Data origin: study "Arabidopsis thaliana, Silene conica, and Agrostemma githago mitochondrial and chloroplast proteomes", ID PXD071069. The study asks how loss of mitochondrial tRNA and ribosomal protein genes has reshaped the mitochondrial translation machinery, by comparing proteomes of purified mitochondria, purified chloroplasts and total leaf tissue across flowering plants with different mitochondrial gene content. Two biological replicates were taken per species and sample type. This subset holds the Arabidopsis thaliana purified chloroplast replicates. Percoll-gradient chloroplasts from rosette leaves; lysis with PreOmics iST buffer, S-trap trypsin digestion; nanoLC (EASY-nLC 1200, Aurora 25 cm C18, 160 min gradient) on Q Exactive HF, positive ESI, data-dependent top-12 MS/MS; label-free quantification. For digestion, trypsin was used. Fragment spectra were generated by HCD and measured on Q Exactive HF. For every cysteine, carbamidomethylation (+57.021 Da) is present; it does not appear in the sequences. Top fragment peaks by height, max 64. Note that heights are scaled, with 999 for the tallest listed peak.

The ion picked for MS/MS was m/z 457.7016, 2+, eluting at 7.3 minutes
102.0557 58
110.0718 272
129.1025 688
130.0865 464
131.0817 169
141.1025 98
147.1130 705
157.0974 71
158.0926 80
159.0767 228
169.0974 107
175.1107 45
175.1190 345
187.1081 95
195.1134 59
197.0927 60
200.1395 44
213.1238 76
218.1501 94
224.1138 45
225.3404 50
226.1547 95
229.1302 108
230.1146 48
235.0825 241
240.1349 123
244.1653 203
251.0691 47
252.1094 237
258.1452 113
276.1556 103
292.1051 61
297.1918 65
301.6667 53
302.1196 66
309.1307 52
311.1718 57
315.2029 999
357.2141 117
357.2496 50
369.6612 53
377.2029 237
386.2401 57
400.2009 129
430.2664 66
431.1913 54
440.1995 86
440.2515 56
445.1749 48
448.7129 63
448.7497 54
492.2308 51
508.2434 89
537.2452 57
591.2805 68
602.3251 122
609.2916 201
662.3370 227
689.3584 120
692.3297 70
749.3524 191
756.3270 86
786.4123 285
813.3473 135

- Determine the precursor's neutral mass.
  913.389 Da, from (m/z − 1.00728) × 2.

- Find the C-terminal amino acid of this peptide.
  The residue is lysine (K).

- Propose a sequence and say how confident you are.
  TGM[+15.9949]TMTEK [0.99]

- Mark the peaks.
  y1 at 147.1130, y1-H2O at 129.1025, y1-NH3 at 130.0865, y3 at 377.2029, b2 at 159.0767, y5 at 609.2916, y7-CH4SO at 749.3524, a2 at 131.0817, y7 at 813.3473, y2-H2O at 258.1452, y2 at 276.1556, y4 at 508.2434, y6 at 756.3270, y6-CH4SO at 692.3297, y5-H2O at 591.2805, imm(E) at 102.0557, y6-H2O^2+ at 369.6612